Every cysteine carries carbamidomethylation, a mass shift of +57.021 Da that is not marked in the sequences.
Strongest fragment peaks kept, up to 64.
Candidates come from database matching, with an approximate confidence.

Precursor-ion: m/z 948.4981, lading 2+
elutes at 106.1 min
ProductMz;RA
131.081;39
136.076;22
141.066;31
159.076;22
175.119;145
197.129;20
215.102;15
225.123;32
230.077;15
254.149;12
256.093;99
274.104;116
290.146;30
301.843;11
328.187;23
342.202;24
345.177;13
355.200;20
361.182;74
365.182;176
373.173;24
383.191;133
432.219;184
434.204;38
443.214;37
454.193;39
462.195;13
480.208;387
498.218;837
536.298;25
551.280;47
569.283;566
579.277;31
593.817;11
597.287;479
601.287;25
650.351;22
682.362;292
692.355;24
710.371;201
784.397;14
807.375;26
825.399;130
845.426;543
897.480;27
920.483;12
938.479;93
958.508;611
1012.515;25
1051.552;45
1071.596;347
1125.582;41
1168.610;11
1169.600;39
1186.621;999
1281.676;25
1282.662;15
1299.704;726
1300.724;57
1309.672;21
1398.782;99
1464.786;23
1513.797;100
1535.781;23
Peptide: (-18.01)-ELGTDVIDILYLHAADR (0.75)
What each peak is: y1 (175.119), y2 (290.146), y3 (361.182), y4 (432.219), y5 (569.283), y6 (682.362), y7 (845.426), y8 (958.508), y9 (1071.596), y9 2+ (536.298), y10 (1186.621), y10 2+ (593.817), y11 (1299.704), y11 2+ (650.351), y12 (1398.782), y13 (1513.797), b2 (225.123), b4 (383.191), b5 (498.218), b6 (597.287), b7 (710.371), b8 (825.399), b9 (938.479), b10 (1051.552), b13 (1464.786), y10-H2O (1168.610), y10-NH3 (1169.600), y11-NH3 (1282.662), b4-H2O (365.182), b5-H2O (480.208), b6-H2O (579.277), b7-H2O (692.355), b9-H2O (920.483), a2 (197.129), a3 (254.149), a4 (355.200), internal GT-CO (131.081), internal GT-H2O (141.066), internal GT (159.076), internal DV (215.102), internal GTD-H2O (256.093), internal GTD (274.104), internal DVI (328.187), internal IDI (342.202), internal GTDV (373.173), internal DVID (443.214), immonium Y (136.076)

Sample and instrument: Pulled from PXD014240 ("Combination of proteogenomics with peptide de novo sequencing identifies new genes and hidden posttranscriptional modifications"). The sample comes from Sordaria macrospora. Recorded for this sample: strain: R19027 (wild type); genotype: wild type; genome: PRJNA391581; material: mycelium; time: 7 days; medium: BMM liquid medium; method: trypsin digestion, pH 8. The proteins underwent trypsin digestion.